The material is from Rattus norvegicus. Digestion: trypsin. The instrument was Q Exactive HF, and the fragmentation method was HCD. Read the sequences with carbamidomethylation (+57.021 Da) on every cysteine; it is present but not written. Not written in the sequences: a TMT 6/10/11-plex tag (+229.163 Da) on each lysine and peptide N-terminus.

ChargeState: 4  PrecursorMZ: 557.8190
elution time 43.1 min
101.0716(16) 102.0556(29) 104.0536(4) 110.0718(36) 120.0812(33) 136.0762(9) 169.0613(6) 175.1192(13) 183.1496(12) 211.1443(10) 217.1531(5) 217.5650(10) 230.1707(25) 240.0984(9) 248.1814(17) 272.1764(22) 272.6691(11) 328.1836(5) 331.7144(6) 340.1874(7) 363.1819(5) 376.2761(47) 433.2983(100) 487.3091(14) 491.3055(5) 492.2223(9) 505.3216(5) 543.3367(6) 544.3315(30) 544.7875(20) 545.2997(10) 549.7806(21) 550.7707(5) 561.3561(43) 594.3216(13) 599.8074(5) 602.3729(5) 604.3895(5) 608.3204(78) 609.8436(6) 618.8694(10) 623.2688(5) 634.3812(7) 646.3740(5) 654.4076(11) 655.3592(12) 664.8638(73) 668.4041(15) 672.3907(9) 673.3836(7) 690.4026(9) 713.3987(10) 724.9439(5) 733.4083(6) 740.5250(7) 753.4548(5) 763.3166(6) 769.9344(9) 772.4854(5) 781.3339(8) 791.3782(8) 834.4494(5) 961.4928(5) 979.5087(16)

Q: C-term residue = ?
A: Lysine, symbol K.

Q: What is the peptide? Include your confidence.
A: GSIFNSGSHVLPLEQGK 99%

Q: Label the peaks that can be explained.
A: 101.0716 = imm Q, 102.0556 = imm E, 110.0718 = imm H, 120.0812 = imm F, 183.1496 = int LP-CO, 211.1443 = int LP, 217.1531 = y2(2+), 230.1707 = tag ion, 272.6691 = y3-NH3(2+), 340.1874 = int PLE, 376.2761 = y1, 433.2983 = y2, 487.3091 = b3, 544.3315 = y3-NH3, 549.7806 = b9-H2O(2+), 561.3561 = y3, 599.8074 = b10-NH3(2+), 608.3204 = b10(2+), 634.3812 = b4, 664.8638 = b11(2+), 672.3907 = y4-H2O, 673.3836 = y4-NH3, 690.4026 = y4, 713.3987 = b12(2+), 769.9344 = b13(2+), 834.4494 = b14(2+), 961.4928 = b8-H2O, 979.5087 = b8

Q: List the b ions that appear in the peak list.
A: b3, b4, b8, b10, b11, b12, b13 and b14.

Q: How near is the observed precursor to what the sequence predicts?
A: theoretical_mz=557.8164; error=+4.6 ppm.

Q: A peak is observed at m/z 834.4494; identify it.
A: That peak, m/z 834.4494, is b14(2+): the first 14 residues (GSIFNSGSHVLPLE), charge 2+.

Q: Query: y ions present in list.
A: y1, y2, y3 and y4.